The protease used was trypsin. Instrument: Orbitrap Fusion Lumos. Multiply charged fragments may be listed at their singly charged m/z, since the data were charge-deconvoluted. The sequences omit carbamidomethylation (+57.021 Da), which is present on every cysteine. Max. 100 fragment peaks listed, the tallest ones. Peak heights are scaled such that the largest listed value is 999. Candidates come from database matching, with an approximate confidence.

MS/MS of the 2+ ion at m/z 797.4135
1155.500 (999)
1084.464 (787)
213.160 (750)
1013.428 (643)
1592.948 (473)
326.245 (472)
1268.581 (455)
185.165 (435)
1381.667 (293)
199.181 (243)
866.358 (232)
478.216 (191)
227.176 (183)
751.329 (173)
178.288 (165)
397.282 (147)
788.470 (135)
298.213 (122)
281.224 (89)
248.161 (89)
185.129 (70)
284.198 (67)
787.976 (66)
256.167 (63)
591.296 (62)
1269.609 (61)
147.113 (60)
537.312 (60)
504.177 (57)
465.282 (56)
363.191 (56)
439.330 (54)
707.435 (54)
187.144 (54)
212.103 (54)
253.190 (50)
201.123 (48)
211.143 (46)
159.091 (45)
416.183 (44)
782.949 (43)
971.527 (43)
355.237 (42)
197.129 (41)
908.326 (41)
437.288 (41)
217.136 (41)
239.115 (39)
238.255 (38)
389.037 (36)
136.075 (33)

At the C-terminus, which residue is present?
The residue is lysine (K).

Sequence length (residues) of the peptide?
It contains 14 residues.

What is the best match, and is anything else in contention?
LVLLAAFDCIDDTK - 99%

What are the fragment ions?
147.113 [y1], 248.161 [y2], 363.191 [y3], 478.216 [y4], 591.296 [y5], 751.329 [y6], 866.358 [y7], 1013.428 [y8], 1084.464 [y9], 1155.500 [y10], 1268.581 [y11], 1381.667 [y12], 213.160 [b2], 326.245 [b3], 439.330 [b4], 185.165 [a2], 185.129 [internal-LA], 199.181 [internal-LL-CO], 227.176 [internal-LL], 256.167 [internal-LAA], 298.213 [internal-LLA], 397.282 [internal-VLLA], 504.177 [internal-DCID]

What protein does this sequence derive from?
Pumilio homolog 3 (Pum3, Q8BKS9), residues 401 to 414; it is shared, with other genes numbering 1.

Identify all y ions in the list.
y1, y2, y3, y4, y5, y6, y7, y8, y9, y10, y11 and y12.